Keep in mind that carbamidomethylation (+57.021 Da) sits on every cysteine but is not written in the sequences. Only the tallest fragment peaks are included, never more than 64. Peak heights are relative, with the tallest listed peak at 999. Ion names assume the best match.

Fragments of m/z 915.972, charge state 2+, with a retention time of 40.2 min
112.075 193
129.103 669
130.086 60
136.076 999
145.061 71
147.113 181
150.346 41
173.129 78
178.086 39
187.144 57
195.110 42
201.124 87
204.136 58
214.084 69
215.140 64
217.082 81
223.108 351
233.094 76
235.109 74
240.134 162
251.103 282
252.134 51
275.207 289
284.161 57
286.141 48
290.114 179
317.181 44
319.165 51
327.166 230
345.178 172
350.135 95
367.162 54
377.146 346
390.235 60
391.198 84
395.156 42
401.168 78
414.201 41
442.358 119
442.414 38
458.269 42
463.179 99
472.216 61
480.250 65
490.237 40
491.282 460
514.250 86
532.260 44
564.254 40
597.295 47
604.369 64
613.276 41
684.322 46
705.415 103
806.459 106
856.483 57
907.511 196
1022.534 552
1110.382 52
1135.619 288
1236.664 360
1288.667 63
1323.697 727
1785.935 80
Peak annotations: 129.103 is y1-H2O, 130.086 is y1-NH3, 136.076 is Y immonium, 145.061 is internal-SG, 147.113 is y1, 173.129 is internal-SL-CO, 187.144 is internal-TI-CO, 201.124 is internal-SL, 215.140 is internal-TI, 217.082 is internal-DT, 223.108 is a2, 233.094 is b2-H2O, 251.103 is b2, 275.207 is y2, 290.114 is b3-H2O, 327.166 is internal-TDK-H2O, 345.178 is internal-TDK, 367.162 is a4, 377.146 is b4-H2O, 390.235 is y3, 395.156 is b4, 491.282 is y4, 604.369 is y5, 705.415 is y6, 806.459 is y7, 907.511 is y8, 1022.534 is y9, 1135.619 is y10, 1236.664 is y11, 1323.697 is y12
Call: YSGSLSTIDTTTITDKK [confident]
Elemental formula: C78H131N19O31 | Bond coverage: 14 of 16 | Neutral mass: 1829.929 Da | Order not shown by the fragments: Y1-S2, G3-S4

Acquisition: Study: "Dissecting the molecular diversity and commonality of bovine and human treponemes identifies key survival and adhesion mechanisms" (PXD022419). Sample details: material: cell pellet. The digest was prepared with trypsin. Acquired on Q Exactive.